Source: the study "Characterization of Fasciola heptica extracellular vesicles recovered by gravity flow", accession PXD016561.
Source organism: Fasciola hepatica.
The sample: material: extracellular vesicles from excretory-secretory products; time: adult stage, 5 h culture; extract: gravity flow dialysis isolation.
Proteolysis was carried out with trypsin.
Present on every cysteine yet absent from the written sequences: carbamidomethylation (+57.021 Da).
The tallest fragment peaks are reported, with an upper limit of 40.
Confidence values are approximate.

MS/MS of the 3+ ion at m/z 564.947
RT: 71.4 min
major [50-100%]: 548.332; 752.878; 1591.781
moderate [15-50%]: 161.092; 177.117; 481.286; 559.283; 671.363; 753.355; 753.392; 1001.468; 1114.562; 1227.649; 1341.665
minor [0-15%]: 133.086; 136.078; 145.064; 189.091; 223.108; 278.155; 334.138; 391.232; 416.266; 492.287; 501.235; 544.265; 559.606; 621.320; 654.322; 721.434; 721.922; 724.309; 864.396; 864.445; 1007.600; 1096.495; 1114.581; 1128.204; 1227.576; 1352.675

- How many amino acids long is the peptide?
  Its length is 14 residues.

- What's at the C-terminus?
  Residue: lysine (K).

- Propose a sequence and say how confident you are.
  * TSYNLLHNEETIMK - confident

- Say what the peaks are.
  136.078 is Y immonium, 161.092 is a2, 278.155 is y2, 334.138 is b3-H2O, 391.232 is y3, 492.287 is y4, 501.235 is y8 2+, 621.320 is y5, 752.878 is y12 2+, 1001.468 is y8, 1114.562 is y9, 1227.649 is y10, 1341.665 is y11, 1591.781 is y13

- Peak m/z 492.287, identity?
  Ion: y4. m/z: 492.287. Corresponds to the last 4 residues (TIMK), charge 1+.